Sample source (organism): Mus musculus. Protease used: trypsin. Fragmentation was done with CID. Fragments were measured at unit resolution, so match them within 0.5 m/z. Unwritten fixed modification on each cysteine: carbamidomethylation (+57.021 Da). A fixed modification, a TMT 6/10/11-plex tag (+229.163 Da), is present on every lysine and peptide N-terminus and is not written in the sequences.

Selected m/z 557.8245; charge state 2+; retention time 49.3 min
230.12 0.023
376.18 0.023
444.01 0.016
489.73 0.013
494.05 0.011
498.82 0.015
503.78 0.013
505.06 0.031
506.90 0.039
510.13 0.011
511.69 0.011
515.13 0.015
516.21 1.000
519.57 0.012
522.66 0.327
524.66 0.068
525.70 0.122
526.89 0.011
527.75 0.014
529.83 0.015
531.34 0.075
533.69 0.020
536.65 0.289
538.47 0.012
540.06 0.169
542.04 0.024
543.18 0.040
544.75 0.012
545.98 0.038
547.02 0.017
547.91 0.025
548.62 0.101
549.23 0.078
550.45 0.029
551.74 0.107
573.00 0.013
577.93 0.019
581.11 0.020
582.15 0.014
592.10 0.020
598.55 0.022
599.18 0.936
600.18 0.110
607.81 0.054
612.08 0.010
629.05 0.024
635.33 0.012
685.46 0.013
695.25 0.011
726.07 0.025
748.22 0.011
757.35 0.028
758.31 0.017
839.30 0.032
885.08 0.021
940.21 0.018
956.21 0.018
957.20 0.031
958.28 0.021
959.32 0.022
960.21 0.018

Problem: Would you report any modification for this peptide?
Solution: Modifications to report: none.

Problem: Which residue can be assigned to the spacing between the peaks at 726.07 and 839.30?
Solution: Gap 113.23: leucine or isoleucine (L/I), residue mass 113.08.

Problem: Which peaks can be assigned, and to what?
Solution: 516.21 b3 | 548.62 precursor-H2O²⁺ | 581.11 y5-H2O | 599.18 y5 | 600.18 y5 13C | 726.07 b5 | 839.30 b6

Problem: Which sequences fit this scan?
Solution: NGDPLLTR
Est. probability: 0.85
Next best: other, probability 0.15

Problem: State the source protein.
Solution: Contactin-4 (Cntn4, Q69Z26), residues 352 to 359.

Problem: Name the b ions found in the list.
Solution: b3, b5 and b6.

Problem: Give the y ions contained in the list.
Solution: y5.